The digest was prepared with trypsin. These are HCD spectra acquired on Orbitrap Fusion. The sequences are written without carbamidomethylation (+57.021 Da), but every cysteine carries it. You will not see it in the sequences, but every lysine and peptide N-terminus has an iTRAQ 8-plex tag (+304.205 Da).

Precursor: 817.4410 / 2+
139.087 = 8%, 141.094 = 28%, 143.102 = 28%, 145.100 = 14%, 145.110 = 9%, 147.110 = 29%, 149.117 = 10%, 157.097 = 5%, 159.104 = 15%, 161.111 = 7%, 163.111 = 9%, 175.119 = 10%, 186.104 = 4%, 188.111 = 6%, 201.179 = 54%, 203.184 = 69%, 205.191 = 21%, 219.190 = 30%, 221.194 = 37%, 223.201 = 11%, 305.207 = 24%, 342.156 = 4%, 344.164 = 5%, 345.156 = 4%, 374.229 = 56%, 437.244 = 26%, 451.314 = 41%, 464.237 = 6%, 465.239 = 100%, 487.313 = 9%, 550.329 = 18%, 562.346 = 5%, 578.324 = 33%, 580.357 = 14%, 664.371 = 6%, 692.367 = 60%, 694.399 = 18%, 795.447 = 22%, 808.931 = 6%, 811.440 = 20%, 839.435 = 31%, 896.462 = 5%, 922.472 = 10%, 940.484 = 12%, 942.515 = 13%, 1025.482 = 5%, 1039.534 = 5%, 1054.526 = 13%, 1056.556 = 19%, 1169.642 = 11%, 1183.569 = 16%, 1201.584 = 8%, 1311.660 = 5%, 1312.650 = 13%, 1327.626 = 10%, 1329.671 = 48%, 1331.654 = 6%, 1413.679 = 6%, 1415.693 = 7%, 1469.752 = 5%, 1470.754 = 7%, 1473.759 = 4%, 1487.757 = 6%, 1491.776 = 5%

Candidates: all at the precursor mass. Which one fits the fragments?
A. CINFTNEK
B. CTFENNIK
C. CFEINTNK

Best fit: A

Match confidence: very strong
Assigned peaks: a1 (437.24); y1 (451.31); b1 (465.24); a2 (550.33); y2-H2O (562.35); b2 (578.32); y2 (580.36); a3 (664.37); b3 (692.37); y3 (694.40); y4 (795.45); precursor-NH3 2+ (808.93); a4 (811.44); b4 (839.44); b5-H2O (922.47); b5 (940.48); y5 (942.52); y6-NH3 (1039.53); b6 (1054.53); y6 (1056.56); y7 (1169.64); b7 (1183.57)